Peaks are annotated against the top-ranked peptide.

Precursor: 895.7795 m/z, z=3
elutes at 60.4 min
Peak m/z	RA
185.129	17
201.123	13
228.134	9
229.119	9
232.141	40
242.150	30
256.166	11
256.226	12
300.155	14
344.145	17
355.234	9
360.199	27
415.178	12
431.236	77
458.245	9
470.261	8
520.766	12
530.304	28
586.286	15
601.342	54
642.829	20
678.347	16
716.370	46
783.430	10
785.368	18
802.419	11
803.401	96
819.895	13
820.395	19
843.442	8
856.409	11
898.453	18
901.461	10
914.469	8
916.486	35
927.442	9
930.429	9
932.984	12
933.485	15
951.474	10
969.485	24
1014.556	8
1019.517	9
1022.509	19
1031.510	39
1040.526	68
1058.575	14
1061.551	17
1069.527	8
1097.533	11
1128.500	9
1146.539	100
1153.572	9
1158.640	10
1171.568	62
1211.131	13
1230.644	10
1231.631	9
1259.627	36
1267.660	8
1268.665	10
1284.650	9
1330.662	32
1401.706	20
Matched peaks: {"int. LA": 185.13, "int. LS": 201.12, "int. LD": 229.12, "y2+": 232.14, "b3+": 242.15, "int. LAA": 256.17, "int. AID": 300.16, "int. LDD": 344.15, "b4+": 355.23, "y3+": 360.20, "y4+": 431.24, "b5+": 470.26, "y5+": 530.30, "y6+": 601.34, "y7+": 716.37, "b8+": 785.37, "y8+": 803.40, "b9+": 898.45, "y9+": 916.49, "b10-H2O+": 951.47, "b10+": 969.49, "b11-H2O+": 1022.51, "y10+": 1031.51, "b11+": 1040.53, "y11+": 1146.54, "b12+": 1171.57, "y12+": 1259.63, "b13+": 1284.65, "y13+": 1330.66, "y14+": 1401.71}
Sequences that fit:
1) AGLLDDAELAAMLAAIDDLSDAVAQGR (good)
Elemental formula: C113H189N31O42S | Matched intensity: 72% | Bonds covered: 21 of 26 | Organism: Frankia alni | Neutral mass: 2684.317 Da | Order not fixed by the main ion series: A1-L3, D6-E8, G26-R27

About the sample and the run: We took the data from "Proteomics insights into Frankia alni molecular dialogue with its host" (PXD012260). The material is from Frankia alni ACN14a. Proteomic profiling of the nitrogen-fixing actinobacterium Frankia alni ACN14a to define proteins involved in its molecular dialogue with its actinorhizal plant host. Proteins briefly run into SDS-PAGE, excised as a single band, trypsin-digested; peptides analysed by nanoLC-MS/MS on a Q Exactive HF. Sample conditions: strain: ACN14a. Proteins were proteolysed with trypsin.